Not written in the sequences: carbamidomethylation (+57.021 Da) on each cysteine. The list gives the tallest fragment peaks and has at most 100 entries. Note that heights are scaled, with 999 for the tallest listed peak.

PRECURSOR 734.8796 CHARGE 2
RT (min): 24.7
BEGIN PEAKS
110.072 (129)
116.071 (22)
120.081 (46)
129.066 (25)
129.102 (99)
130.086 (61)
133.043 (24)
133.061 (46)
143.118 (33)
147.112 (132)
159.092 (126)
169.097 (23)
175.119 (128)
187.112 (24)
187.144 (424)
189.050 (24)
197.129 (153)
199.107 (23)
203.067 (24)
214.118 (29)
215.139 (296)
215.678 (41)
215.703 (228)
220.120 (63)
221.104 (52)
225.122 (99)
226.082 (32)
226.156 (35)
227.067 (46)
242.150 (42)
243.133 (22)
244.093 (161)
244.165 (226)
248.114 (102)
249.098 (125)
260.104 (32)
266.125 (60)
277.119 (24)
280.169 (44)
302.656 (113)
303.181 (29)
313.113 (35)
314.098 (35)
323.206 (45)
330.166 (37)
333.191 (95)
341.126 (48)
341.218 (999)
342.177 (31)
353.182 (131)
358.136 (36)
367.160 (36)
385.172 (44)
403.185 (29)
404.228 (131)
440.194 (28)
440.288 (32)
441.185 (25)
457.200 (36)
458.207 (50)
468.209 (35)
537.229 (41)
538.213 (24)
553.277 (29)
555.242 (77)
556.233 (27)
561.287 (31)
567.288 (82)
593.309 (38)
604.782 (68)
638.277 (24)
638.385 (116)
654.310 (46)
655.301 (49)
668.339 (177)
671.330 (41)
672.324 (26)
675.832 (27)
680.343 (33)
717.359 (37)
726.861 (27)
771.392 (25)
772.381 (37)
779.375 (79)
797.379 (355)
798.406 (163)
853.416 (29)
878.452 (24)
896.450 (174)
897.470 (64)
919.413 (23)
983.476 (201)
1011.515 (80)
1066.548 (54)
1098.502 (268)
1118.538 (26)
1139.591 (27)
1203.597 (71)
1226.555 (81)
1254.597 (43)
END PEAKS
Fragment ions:
y1+: 147.112
y2+: 244.165
y3+: 341.218
y4+: 440.288
y6+: 638.385
y7+: 798.406
y8+: 897.470
y9+: 1011.515
y10+: 1139.591
y11+: 1254.597
b2+: 215.139
b3+: 330.166
b6+: 671.330
y1-H2O+: 129.102
y1-NH3+: 130.086
y2-H2O+: 226.156
y3-H2O+: 323.206
y10-H2O++: 561.287
y12-NH3++: 675.832
b2-H2O+: 197.129
b5-NH3+: 555.242
b6-NH3+: 654.310
a2+: 187.144
internal QNV: 342.177
internal DQN: 358.136
internal DQNV: 457.200
internal VCPT: 458.207
immonium C(cam): 133.043
Putative IDs:
1) TLDQNVCPTVPPK - 99%
Modifications: only the fixed ones
Theoretical neutral mass: 1467.7392 Da
Cleavages seen: 10 of 12
Neutral mass: 1467.745 Da
Order taken from the database: T1-L2, P8-T9
Another precursor seems to contribute: ELQDSVETYTQR, charge 2, m/z 734.85; its peaks: y1+ 175.119, b2+ 243.133, y4+ 567.288, y5+ 668.339, y6+ 797.379, y7+ 896.450, y8+ 983.476, y9+ 1098.502, y10+ 1226.555

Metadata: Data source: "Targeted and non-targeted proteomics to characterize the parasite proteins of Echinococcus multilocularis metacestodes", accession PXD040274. Sample from Echinococcus multilocularis. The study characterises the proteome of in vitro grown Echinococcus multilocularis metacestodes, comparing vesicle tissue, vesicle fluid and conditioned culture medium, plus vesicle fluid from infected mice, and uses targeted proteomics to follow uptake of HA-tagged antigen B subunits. Sample conditions: material: metacestode vesicle tissue; method: nanoLC C18, Q Exactive, data-dependent label-free. Enzymatic digestion was performed using trypsin. Spectra were acquired by HCD fragmentation.